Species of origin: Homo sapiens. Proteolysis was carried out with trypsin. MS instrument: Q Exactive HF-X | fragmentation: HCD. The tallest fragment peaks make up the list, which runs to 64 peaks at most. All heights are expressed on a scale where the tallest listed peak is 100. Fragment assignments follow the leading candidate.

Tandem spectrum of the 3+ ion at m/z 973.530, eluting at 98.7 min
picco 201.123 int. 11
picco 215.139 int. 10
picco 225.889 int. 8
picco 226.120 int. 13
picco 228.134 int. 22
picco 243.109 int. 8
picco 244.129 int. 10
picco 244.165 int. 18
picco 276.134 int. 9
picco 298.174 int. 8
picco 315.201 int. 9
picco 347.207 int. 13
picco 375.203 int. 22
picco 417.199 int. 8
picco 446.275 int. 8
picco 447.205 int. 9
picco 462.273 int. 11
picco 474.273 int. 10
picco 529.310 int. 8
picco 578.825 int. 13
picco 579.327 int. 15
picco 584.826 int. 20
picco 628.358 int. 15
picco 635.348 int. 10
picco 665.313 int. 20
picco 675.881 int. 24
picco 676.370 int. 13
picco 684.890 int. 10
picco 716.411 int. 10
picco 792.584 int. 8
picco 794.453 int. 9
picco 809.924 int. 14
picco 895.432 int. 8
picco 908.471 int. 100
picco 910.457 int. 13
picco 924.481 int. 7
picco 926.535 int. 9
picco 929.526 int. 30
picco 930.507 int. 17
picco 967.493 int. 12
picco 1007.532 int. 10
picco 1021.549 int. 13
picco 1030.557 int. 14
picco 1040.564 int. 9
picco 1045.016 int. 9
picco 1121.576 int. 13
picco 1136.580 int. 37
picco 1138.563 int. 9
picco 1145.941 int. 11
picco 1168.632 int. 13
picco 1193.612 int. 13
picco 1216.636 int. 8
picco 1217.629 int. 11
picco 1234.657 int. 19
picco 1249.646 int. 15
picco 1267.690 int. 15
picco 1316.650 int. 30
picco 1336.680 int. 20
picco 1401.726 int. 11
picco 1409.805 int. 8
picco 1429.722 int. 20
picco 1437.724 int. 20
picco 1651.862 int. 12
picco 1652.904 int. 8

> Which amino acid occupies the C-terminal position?
That is lysine (K).

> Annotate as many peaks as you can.
244.165 y2 +PK; 315.201 y3 +A; 462.273 y4 +F; 908.471 y8; 1021.549 y9 +I; 1136.580 y10 +D; 1249.646 y11 +L; 1336.680 y12 +S; 1437.724 y13 +T; 1651.862 y15 +TL; 228.134 b3 +VGA; 375.203 b4 +F; 474.273 b5 +V; 716.411 b7 +NK; 926.535 b9 +PI; 1168.632 b11 +NQ; 584.826 b11^2+; 1267.690 b12 +V; 684.890 b13^2+ +T; 298.174 y3-NH3; 1401.726 y26-NH3^2+; 675.881 b13-H2O^2+; 676.370 b13-NH3^2+; 1652.904 b16-NH3; 347.207 a4; 446.275 a5; 201.123 internal-VT; 215.139 internal-TL; 243.109 internal-NQ; 276.134 internal-GAF; 417.199 internal-TSLD; 447.205 internal-PFAM; 665.313 internal-PFAMFA

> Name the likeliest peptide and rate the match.
VGAFVNKPINQVTLTSLDIPFAMFAPK (prob. 0.99)

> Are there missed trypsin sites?
The peptide contains none.